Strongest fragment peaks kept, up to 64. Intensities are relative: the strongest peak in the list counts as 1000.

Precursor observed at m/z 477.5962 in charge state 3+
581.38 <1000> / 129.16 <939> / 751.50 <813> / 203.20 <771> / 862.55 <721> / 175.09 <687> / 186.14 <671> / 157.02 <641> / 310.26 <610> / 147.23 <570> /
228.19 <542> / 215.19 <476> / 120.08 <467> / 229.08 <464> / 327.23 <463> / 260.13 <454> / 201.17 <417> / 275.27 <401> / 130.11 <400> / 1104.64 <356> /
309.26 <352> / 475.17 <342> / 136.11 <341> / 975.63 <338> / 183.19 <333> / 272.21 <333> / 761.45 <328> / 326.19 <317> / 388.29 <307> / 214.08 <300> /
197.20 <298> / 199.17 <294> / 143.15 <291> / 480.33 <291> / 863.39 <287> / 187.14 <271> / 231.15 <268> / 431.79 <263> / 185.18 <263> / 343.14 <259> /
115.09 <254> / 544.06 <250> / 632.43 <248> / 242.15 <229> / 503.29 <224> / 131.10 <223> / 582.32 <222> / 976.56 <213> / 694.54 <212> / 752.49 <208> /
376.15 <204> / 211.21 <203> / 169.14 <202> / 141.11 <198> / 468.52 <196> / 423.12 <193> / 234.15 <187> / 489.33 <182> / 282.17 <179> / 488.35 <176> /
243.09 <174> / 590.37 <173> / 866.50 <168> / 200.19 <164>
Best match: INVEITEEDIKK
Assignment confidence: 0.99
Not ruled out: none
Error: +0.2 ppm
Matched intensity: 36%
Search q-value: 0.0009
Source protein: Trigger factor (tig, P57546)
Order not fixed by the main ion series: I1-N2
Peaks accounted for: y1 (147.23), y2 (275.27), y3 (388.29), y4 (503.29), y5 (632.43), y6 (761.45), y7 (862.55), y7^2+ (431.79), y8 (975.63), y8^2+ (488.35), y8^3+ (326.19), y9 (1104.64), b2 (228.19), b3 (327.23), y1-H2O (129.16), y9-H2O^2+ (544.06), b2-NH3 (211.21), b3-H2O (309.26), b3-NH3 (310.26), y7 13C (863.39), y8 13C (976.56)

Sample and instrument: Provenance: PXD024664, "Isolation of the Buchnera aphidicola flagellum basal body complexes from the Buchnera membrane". The biological source of the sample is Buchnera aphidicola str. APS (Acyrthosiphon pisum). The sample: strain: APS (symbiont of Acyrthosiphon pisum); material: Buchnera cells isolated from pea aphids; host: Acyrthosiphon pisum line LSR1, 4th instar. Digestion was done with trypsin. Which instrument? Orbitrap Fusion. MS2 resolution: low (0.5 m/z tolerance).